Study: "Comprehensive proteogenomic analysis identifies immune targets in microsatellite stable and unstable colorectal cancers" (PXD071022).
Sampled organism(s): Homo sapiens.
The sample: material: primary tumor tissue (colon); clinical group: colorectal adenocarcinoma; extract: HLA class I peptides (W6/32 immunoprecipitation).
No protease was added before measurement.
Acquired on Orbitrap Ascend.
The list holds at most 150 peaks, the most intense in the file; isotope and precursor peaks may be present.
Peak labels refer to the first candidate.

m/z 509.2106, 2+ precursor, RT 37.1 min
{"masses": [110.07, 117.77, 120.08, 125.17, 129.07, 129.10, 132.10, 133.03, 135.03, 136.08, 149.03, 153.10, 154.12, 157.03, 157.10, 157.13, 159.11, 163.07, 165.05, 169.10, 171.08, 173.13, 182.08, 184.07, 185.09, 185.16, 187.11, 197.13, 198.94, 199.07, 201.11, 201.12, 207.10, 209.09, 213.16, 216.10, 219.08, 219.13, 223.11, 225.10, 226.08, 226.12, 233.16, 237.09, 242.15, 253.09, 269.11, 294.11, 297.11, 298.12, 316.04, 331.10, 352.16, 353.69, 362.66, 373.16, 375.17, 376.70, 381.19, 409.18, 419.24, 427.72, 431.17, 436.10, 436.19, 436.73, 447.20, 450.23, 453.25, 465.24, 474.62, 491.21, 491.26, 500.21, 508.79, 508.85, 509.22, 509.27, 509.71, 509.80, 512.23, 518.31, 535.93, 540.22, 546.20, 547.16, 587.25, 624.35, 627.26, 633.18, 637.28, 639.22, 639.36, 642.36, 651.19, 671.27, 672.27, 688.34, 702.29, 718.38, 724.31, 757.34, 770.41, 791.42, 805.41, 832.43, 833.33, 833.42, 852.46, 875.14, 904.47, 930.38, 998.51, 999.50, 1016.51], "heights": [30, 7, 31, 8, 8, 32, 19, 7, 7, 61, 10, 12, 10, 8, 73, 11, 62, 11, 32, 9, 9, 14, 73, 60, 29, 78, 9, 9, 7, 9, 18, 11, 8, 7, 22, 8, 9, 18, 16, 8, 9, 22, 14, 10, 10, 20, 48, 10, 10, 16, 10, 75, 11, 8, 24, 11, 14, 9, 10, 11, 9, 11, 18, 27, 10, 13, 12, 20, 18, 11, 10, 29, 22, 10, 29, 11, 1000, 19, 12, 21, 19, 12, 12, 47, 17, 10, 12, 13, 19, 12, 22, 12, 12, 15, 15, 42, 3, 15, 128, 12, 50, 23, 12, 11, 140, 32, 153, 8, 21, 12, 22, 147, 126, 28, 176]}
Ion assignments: 833.33 [y8] | 930.38 [y9] | 702.29 [y7] | 157.10 [a2] | 724.31 [b7] | 110.07 [H immonium] | 185.09 [b2] | 362.66 [b7^2] | 637.28 [int PMGVDH] | 627.26 [y6-H2O] | 431.17 [y4] | 546.20 [y5] | 298.12 [b3-H2O] | 587.25 [b6] | 352.16 [int VDH] | 373.16 [b4] | 163.07 [y2] | 409.18 [int GVDH] | 294.11 [y3]
Best match: SPMGVDHMSG (confidence 0.99)
Modified residues: none | Calculated mass: 1016.4056 Da | Precursor error: +1.1 ppm | Backbone bonds with an ion: 8 of 9 | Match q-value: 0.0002 | Protein: ELAV-like protein 1 (ELAVL1, Q15717) | Protein positions: 221-230 | Measured neutral mass: 1016.407 Da | Stretches of unproven order: S9-G10